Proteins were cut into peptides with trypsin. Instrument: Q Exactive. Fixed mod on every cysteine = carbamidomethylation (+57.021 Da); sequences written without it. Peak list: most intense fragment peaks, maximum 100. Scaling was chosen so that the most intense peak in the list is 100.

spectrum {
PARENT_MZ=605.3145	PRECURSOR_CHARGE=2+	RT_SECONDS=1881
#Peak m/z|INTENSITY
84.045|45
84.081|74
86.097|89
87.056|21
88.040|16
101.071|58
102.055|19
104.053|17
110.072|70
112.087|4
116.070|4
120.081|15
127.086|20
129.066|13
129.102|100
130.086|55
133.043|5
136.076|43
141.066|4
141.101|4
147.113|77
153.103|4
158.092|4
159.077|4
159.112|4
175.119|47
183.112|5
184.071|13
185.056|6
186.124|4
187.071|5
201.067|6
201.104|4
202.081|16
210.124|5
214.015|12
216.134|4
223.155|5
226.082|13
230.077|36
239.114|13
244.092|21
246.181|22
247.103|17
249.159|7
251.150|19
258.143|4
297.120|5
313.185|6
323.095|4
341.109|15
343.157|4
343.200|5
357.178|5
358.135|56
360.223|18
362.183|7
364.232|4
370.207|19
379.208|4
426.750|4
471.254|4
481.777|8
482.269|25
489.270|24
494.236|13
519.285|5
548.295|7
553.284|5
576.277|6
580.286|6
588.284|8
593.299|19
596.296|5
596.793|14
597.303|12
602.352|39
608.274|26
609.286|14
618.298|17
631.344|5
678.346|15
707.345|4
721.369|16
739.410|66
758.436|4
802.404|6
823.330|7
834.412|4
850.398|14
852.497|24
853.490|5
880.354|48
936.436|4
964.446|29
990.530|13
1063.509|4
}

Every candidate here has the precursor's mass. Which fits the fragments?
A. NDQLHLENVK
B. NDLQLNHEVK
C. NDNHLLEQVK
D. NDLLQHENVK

A. Match counts for b and y ions: 17 for A, 9 for B, 7 for C and 11 for D.

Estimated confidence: 0.99
Fragment assignments:
84.05,imm(E-H2O)
84.08,imm(K-NH3)
86.10,imm(L/I)
87.06,a1+
88.04,imm(D)
101.07,imm(Q)
102.06,imm(E)
110.07,imm(H)
129.10,y1-H2O+
130.09,y1-NH3+
147.11,y1+
202.08,a2+
223.16,int LH-CO
230.08,b2+
244.09,int DQ
246.18,y2+
251.15,int LH
341.11,b3-NH3+
343.20,y3-NH3+
357.18,int DQL
358.14,b3+
360.22,y3+
364.23,int LHL
370.21,y6++
379.21,int QLH
426.75,y7++
471.25,y4-H2O+
481.78,y8-H2O++
482.27,y8-NH3++
489.27,y4+
494.24,int DQLH
548.30,y9++
580.29,a5+
596.79,p-NH3++
602.35,y5+
608.27,b5+
721.37,b6+
739.41,y6+
850.40,b7+
852.50,y7+
964.45,b8+
1063.51,b9+